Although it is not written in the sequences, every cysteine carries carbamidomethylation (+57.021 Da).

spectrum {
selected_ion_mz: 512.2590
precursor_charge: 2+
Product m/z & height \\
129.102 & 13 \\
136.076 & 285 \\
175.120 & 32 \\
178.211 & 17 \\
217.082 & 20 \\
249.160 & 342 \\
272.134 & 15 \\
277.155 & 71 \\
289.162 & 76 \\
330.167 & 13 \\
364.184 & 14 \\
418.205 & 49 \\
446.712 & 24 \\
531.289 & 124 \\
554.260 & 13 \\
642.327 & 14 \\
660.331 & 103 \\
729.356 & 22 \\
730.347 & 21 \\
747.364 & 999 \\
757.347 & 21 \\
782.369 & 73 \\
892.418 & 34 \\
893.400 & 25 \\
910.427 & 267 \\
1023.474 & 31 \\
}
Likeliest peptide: LYSELENR
Reliability: 99%
Runners-up: none
Modified residues: none
Calculated mass: 1022.5033 Da
Intensity explained: 93%
Protein match: Augmin complex subunit dgt3 (LOC113502465, A0A7E5WGL1)
Position in protein: 448-455
Neutral mass: 1022.503 Da
Order taken from the database: none
Annotation: y6 at 747.36, a2 at 249.16, imm(Y) at 136.08, y7 at 910.43, y4 at 531.29, y5 at 660.33, y2 at 289.16, b2 at 277.16, y3 at 418.21, y7-H2O at 892.42, y1 at 175.12, y7-NH3 at 893.40, y7-H2O++ at 446.71, y6-H2O at 729.36, int. SE at 217.08, y2-NH3 at 272.13, y5-H2O at 642.33, b3 at 364.18, int. SEL at 330.17

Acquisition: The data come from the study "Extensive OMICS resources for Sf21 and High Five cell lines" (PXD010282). Species in the dataset: Spodoptera frugiperda and Trichoplusia ni. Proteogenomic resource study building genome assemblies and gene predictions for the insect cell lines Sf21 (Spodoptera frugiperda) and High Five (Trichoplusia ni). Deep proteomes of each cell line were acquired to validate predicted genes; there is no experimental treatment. Recorded for this sample: strain: High Five; material: cells; extract: tryptic peptides, high pH reversed-phase prefractionated; method: MaxQuant Andromeda peak list, HCD FTMS. The proteins were cleaved with trypsin. Charge deconvolution was applied to those fragments whose charge was readable.